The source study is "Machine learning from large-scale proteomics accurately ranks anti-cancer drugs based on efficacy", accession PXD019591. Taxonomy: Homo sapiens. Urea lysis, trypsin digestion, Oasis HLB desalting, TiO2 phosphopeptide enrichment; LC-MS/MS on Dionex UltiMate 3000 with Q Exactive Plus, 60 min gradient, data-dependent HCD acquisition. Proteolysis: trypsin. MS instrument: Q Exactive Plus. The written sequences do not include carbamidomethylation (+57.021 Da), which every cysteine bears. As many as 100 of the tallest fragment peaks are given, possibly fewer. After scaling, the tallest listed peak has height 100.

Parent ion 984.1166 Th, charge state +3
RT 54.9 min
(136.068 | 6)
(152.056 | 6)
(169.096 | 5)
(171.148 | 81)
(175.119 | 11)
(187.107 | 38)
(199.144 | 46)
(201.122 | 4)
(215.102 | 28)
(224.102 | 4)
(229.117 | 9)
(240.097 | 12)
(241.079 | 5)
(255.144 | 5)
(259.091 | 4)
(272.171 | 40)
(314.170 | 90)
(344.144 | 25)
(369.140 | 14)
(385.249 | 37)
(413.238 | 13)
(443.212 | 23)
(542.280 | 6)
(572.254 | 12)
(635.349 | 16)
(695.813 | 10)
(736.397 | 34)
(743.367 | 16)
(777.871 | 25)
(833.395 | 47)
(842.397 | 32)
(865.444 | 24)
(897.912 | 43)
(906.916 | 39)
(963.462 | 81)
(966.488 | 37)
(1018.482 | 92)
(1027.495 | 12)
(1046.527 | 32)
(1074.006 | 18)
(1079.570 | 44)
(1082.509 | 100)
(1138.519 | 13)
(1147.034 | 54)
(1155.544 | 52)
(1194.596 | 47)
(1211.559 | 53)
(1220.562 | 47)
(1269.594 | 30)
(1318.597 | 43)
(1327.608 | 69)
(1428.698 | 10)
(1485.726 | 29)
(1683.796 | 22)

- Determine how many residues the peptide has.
  25 residues long.

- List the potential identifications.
  VVDVEEQQLEES(ph)GPHDLTETSYLPR [99%]

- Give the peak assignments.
  - y(1), 175.12
- y(2), 272.17
- y(5), 635.35
- y(6), 736.40
- y(7), 865.44
- y(8), 966.49
- y(9), 1079.57
- y(10), 1194.60
- y(12), 1428.70
- y(13), 1485.73
- y(13)^2+, 743.37
- b(2), 199.14
- b(3), 314.17
- b(4), 413.24
- b(5), 542.28
- y(2)-17, 255.14
- y(15)-98, 1683.80
- y(15)-98^2+, 842.40
- y(16)-98^2+, 906.92
- y(17)-98^2+, 963.46
- y(18)-98^2+, 1027.50
- y(21)-98^2+, 1220.56
- y(23)-98^2+, 1327.61
- a(2), 171.15
- int VD-28, 187.11
- int VE-28, 201.12
- int VD, 215.10
- int VE, 229.12
- int EE-18, 241.08
- int EE, 259.09
- int DVE, 344.14
- int VDVE, 443.21

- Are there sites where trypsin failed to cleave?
  Zero missed sites.